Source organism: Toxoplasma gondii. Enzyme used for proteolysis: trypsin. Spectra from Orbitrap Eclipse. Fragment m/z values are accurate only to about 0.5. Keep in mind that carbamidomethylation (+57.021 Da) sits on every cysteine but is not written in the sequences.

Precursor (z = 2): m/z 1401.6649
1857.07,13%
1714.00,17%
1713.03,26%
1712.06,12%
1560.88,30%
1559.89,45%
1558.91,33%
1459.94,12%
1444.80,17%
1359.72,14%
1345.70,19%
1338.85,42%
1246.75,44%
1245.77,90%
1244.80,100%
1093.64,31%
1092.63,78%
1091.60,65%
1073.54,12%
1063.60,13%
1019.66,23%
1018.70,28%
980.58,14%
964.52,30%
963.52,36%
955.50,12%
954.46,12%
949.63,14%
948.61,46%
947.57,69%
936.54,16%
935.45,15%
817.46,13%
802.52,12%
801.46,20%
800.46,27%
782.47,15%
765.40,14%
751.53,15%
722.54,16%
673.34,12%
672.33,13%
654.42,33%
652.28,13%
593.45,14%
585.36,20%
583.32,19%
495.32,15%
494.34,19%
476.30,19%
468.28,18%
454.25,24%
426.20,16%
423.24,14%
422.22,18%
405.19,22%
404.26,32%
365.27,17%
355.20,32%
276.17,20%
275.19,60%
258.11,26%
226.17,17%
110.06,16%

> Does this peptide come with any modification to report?
Modifications to report: none.

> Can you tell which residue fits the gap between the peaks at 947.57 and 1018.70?
For a gap of 71.13, the match is alanine (A), with residue mass 71.04.

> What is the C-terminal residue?
Lysine, symbol K.

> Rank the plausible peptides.
HHFYSQYQPGVVDPEAPQEVEAFK, 99%

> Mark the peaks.
b2 at 275.19 | y3 at 365.27 | b3-H2O at 404.26 | b3 at 422.22 | y4-H2O at 476.30 | y4 at 494.34 | b4 at 585.36 | y5 at 593.45 | b5-H2O at 654.42 | b5 at 672.33 | y6 at 722.54 | b6-H2O at 782.47 | b6 at 800.46 | a7 at 935.45 | y8 at 947.57 | y8 13C at 948.61 | b7 at 963.52 | y9 at 1018.70 | a8 at 1063.60 | b8-H2O at 1073.54 | b8 at 1091.60 | y11 at 1244.80 | y11 13C at 1245.77 | y12 at 1359.72 | b13 at 1558.91 | y16 at 1712.06

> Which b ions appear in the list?
b2, b3, b4, b5, b6, b7, b8 and b13.

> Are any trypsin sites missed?
Count: 0.

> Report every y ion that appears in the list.
y3, y4, y5, y6, y8, y9, y11, y12 and y16.